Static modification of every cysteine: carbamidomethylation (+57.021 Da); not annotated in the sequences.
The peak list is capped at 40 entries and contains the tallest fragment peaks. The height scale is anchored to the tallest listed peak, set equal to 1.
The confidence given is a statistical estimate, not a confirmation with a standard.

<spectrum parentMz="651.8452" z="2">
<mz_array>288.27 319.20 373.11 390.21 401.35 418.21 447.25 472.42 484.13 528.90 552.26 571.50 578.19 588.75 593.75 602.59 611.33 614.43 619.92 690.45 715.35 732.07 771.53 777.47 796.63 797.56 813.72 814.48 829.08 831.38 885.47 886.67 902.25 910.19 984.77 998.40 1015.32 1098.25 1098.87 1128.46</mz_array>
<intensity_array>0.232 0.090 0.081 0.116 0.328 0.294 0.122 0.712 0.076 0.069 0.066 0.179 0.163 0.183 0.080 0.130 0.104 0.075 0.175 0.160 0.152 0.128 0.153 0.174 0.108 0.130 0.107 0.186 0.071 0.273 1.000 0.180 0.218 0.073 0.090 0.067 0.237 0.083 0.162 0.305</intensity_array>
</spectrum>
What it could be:
- GM[+15.9949]NVNEAVALIR 99%
PTMs: oxidation on M2 | Calculated mass: 1301.6762 Da | Precursor error: -0.2 ppm | Share of listed intensity explained: 66% | Bonds covered: 9 of 11 | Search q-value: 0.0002 | Source protein: Carboxy-terminal processing protease CtpA (ctpA, O34666) | Protein positions: 149-160 | Measured neutral mass: 1301.676 Da
Ion assignments:
y8: 885.47
y4: 472.42
y3: 401.35
b11: 1128.46
b4: 418.21
b8: 831.38
b10: 1015.32
y2: 288.27
b9: 902.25
b8-NH3: 814.48
y5: 571.50
y10: 1098.87
y7: 771.53
b7-NH3: 715.35
a4: 390.21
b3: 319.20
y9: 984.77
y11-H2O++: 614.43
b10-NH3: 998.40

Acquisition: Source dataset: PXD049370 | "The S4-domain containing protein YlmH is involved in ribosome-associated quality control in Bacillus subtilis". Organism: Bacillus subtilis subsp. subtilis str. 168. The study looks for new ribosome rescue factors in Bacillus subtilis and identifies YlmH as a ribosome-associated quality control factor. Proteomics of anti-FLAG pull-downs (YlmH-FLAG, other tagged proteins and an untagged control) confirmed that YlmH co-purifies with 50S ribosomal subunit proteins. Sample conditions: strain: 168; material: cells; medium: LB; extract: anti-FLAG affinity pull-down, in-gel tryptic digest. The proteins were cleaved with trypsin. Analysis was carried out on Q Exactive Plus. Expect fragment mass errors of up to 0.5 m/z.